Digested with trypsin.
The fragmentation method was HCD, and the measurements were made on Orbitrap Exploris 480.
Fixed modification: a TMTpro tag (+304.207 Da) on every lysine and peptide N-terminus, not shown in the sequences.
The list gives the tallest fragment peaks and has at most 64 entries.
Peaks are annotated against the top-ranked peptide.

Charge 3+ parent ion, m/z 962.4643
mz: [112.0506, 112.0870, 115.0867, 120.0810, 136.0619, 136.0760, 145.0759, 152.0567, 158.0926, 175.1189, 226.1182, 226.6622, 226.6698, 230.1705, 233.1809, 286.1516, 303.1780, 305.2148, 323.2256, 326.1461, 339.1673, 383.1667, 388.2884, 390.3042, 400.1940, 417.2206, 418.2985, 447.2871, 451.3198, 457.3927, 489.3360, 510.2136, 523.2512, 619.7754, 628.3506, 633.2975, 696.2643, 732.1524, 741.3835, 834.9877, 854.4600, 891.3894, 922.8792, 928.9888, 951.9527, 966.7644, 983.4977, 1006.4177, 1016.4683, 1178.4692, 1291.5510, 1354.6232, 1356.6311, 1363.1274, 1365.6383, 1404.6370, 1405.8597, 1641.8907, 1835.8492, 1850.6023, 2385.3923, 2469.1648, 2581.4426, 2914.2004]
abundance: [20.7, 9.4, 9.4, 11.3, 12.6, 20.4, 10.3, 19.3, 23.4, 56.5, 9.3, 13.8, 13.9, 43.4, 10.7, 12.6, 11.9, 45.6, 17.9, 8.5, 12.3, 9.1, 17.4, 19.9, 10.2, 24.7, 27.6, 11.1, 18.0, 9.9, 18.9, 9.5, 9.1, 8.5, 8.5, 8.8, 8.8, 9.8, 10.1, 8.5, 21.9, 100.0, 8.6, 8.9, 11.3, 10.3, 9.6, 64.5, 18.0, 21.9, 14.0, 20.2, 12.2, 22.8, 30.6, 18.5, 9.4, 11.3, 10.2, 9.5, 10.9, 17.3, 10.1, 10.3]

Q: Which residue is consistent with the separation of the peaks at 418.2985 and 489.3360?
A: Observed difference: 71.0375. Matching residue: alanine (A). Residue mass: 71.0371.

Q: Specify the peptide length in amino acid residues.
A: Length: 23 residues.

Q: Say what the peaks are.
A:
112.09  immonium R-NH3
136.08  immonium Y
158.09  y1-NH3
175.12  y1
286.15  y2-NH3
303.18  y2
305.21  whole tag
390.30  a1
400.19  y3-NH3
417.22  y3
418.30  b1
489.34  b2
633.30  y5
741.38  b10 2+
854.46  b5
891.39  y8
951.95  y17 2+
983.50  b6
1006.42  y9
1016.47  y18 2+
1178.47  y11
1291.55  y12
1404.64  y13
2469.16  b20

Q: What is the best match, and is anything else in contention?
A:
  IAYSDEVRNELLGDDGNSSENQR | very strong, 99%

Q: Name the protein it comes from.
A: Vesicle transport through interaction with t-SNAREs homolog 1A (VTI1A, Q96AJ9), residues 93 to 115.